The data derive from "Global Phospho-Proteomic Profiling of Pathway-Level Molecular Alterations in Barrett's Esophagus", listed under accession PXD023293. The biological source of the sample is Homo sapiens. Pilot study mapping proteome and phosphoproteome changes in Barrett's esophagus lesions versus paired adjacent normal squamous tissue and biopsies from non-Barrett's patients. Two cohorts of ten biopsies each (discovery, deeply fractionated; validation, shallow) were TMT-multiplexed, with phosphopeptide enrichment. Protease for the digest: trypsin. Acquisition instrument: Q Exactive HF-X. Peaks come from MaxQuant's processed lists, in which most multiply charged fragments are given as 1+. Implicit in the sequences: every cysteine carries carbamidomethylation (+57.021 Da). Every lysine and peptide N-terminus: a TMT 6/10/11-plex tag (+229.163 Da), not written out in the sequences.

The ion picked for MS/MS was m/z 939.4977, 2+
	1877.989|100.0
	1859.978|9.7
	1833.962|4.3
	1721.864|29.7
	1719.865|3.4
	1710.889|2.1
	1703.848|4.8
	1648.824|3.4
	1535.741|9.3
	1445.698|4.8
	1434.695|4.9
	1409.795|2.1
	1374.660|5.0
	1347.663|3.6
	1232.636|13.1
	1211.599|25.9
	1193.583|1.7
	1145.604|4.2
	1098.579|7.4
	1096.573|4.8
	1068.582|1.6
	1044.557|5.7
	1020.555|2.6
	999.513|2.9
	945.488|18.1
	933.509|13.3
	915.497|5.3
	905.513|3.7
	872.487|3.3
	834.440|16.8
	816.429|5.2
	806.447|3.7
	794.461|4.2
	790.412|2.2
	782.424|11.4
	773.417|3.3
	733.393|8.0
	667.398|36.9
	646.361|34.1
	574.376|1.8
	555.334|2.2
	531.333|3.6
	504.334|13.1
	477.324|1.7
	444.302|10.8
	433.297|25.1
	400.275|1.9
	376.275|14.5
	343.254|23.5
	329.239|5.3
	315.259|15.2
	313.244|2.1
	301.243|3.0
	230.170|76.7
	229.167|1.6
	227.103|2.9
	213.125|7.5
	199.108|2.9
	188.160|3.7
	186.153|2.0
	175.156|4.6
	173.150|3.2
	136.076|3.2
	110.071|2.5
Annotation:
y1	376.275
y2	433.297
y3	504.334
y4	667.398
y5	782.424
y6	945.488
y7	1044.557
y8	1145.604
y9	1232.636
y10	1347.663
y11	1434.695
y12	1535.741
b1	343.254
b2	444.302
b3	531.333
b4	646.361
b5	733.393
b6	834.440
b7	933.509
b8	1096.573
b9	1211.599
b10	1374.660
b11	1445.698
b6-H2O	816.429
b7-H2O	915.497
b9-H2O	1193.583
a1	315.259
a6	806.447
a7	905.513
a8	1068.582
parent	1877.989
immonium Y	136.076
tag ion	230.170
Interpretation: LTSDSTVYDYAGK
How sure: 99%
Next best: none close
Mods: only the fixed ones | Formula: C78[13C]8H134N16[15N]2O28 | Theoretical neutral mass: 1876.9824 Da | Precursor mass error: -0.8 ppm | Share of listed intensity explained: 80% | Cleavages seen: 12 of 12 | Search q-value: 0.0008 | Protein match: Cytochrome c oxidase subunit 7A2-like, mitochondrial (COX7A2L, O14548) | Protein positions: 45-57 | Taxon: Homo sapiens